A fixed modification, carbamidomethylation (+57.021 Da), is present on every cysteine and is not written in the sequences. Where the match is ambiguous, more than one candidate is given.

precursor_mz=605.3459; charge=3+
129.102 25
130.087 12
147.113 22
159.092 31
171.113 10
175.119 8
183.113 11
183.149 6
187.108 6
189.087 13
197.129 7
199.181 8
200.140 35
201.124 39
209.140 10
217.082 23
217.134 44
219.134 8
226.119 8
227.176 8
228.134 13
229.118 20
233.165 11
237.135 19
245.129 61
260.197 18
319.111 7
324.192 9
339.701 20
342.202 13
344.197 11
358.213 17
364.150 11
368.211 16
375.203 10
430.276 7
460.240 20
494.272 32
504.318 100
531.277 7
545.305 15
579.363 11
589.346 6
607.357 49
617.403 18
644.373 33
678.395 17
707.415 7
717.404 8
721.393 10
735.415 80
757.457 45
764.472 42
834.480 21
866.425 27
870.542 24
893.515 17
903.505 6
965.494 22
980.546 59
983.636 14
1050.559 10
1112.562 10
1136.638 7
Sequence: HVTVGIAGVSEFLPFIK
How sure: 0.99
Calculated monoisotopic mass: 1813.0138 Da; Precursor mass error: +1.1 ppm; Explained intensity: 67%; Bond coverage: 12 of 16; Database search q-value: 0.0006; Protein: Probable extra-cytoplasmic solute receptor,putative component of transport system, tripartite tricarboxylate transport (TTT) family (H16_A3718, Q0K5E7); Neutral mass: 1813.016 Da
Assigned peaks: 129.102: y1-H2O, 130.087: y1-NH3, 147.113: y1, 171.113: internal GI, 183.113: internal VT-H2O, 187.108: internal VS, 189.087: internal SE-CO, 201.124: internal VT, 209.140: a2, 217.082: internal SE, 217.134: internal PF-CO, 228.134: internal AGV, 237.135: b2, 245.129: internal PF, 260.197: y2, 339.701: b7++, 358.213: internal FLP, 364.150: internal SEF, 368.211: b8++, 494.272: b5, 504.318: y4, 579.363: a6, 589.346: b6-H2O, 607.357: b6, 617.403: y5, 678.395: b7, 717.404: b8-H2O, 735.415: b8, 764.472: y6, 834.480: b9, 893.515: y7, 903.505: b10-H2O, 980.546: y8, 1050.559: b11, 1136.638: y10

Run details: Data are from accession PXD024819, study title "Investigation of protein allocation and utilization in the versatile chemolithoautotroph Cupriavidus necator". Species: Cupriavidus necator H16. The study asks how the chemolithoautotroph Cupriavidus necator H16 allocates its proteome across growth conditions. Cells were grown in chemostats limited by fructose, formate, succinate or ammonium, with the dilution (growth) rate raised stepwise from 0.05 to 0.25 per hour. Steady-state proteomes were quantified label-free and used to constrain a resource balance analysis model. The sample: strain: H16 (DSM 428); genome: GCA_000009285.2; material: whole cells; setting: chemostat steady state; medium: minimal medium, ammonium limitation (fructose carbon source); dilution rate: 0.25 per hour. Enzymatic digestion was performed using trypsin. Instrument: Q Exactive HF (fragmentation by HCD).